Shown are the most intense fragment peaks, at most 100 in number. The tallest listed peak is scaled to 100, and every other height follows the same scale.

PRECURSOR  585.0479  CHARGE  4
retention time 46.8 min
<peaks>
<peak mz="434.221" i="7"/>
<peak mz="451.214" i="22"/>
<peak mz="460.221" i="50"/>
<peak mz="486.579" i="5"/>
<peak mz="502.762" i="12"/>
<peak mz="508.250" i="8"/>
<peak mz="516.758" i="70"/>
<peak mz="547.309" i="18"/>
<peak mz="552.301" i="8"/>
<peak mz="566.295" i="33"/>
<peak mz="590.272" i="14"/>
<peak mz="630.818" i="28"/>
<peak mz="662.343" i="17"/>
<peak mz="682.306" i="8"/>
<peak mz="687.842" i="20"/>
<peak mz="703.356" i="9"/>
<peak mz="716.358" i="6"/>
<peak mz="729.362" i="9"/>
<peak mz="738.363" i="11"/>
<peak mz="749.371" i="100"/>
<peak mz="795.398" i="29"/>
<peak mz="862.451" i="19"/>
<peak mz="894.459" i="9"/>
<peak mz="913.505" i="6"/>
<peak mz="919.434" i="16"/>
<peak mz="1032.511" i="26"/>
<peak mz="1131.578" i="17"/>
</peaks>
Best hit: HLSDHLSELVENTLSDLEASK 99%
Chemical formula: C99H161N27O38
Error: +5.5 ppm
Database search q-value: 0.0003
Marked peaks: 434.22: y4; 547.31: y5; 662.34: y6; 749.37: y7; 862.45: y8; 590.27: b5; 703.36: b6; 919.43: b8; 460.22: b8²⁺; 1032.51: b9; 516.76: b9²⁺; 1131.58: b10; 566.30: b10²⁺; 630.82: b11²⁺; 687.84: b12²⁺; 738.36: b13²⁺; 451.21: b8-H2O²⁺; 729.36: b13-H2O²⁺

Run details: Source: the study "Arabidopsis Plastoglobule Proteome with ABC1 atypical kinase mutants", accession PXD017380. Sample: Arabidopsis thaliana. Sample conditions: strain: Col-0; time: 2.5 weeks growth; medium: soil, 16 hour photoperiod. Proteolytic enzyme: trypsin. Data were collected on Q Exactive.